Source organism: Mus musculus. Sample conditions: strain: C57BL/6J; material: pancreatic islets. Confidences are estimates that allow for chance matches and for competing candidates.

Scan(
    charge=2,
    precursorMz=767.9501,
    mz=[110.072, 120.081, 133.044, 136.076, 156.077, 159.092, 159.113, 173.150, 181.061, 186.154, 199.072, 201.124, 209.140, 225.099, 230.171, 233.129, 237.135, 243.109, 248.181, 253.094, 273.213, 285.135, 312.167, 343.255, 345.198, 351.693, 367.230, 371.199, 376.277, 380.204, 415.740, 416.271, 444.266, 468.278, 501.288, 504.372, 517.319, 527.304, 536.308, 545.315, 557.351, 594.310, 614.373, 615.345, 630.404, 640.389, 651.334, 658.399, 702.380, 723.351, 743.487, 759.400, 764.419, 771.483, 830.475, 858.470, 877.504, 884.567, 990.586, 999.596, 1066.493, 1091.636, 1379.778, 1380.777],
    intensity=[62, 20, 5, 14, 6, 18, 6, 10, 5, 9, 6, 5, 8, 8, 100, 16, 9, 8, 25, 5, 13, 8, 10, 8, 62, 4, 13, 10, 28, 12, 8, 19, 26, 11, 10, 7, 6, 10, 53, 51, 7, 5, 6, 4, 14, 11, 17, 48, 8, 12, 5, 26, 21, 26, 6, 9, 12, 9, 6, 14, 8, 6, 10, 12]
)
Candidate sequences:
* (+229.16)-N(+0.98)VTLILDC(+57.02)K(+229.16) - 0.99
Molecular formula: C62[13C]8H121N13[15N]2O20S
Explained intensity: 54%
Bond coverage: 8 of 8
Protein: Collagen alpha-1(V) chain (Col5a1, O88207)
Location: 176-184
Precursor neutral mass: 1533.886 Da
Order not fixed by the main ion series: none
Assigned peaks: 133.044 imm C(cam), 201.124 int. VT, 230.171 tag ion, 345.198 b1, 376.277 y1, 416.271 a2, 444.266 b2, 517.319 a3, 527.304 b3-H2O, 536.308 y2, 545.315 b3, 630.404 a4, 640.389 b4-H2O, 651.334 y3, 658.399 b4, 743.487 a5, 764.419 y4, 771.483 b5, 877.504 y5, 884.567 b6, 990.586 y6, 999.596 b7, 1091.636 y7